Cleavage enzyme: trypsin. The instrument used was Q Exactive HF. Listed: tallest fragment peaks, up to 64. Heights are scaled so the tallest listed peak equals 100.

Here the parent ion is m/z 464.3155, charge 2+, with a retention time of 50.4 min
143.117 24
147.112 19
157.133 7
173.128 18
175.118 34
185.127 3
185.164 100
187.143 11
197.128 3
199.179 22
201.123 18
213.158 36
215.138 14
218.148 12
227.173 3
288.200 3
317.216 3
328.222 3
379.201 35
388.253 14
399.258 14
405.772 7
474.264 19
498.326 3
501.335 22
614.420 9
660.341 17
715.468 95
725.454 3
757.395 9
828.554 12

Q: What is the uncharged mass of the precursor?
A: First m/z − 1.00728, then × 2: 926.616 Da.

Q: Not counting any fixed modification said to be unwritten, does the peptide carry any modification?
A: None to report.

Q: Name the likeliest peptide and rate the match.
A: VLTLIAVAK [confident]

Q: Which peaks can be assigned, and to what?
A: 185.16 -> a(2); 715.47 -> y(7); 213.16 -> b(2); 501.34 -> y(5); 199.18 -> internal LI-CO; 147.11 -> y(1); 201.12 -> y(2)-NH3; 388.25 -> y(4); 399.26 -> internal TLIA; 215.14 -> internal LT; 218.15 -> y(2); 828.55 -> y(8); 187.14 -> internal LT-CO; 614.42 -> y(6); 405.77 -> y(8)-H2O^2; 157.13 -> internal IA-CO; 317.22 -> y(3); 197.13 -> internal LT-H2O; 185.13 -> internal IA; 227.17 -> internal LI; 328.22 -> internal LTL

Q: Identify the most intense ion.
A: At m/z 185.164: a(2), corresponding to the first 2 residues (VL), charge 1+, minus CO.

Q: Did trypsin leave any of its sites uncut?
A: It has none.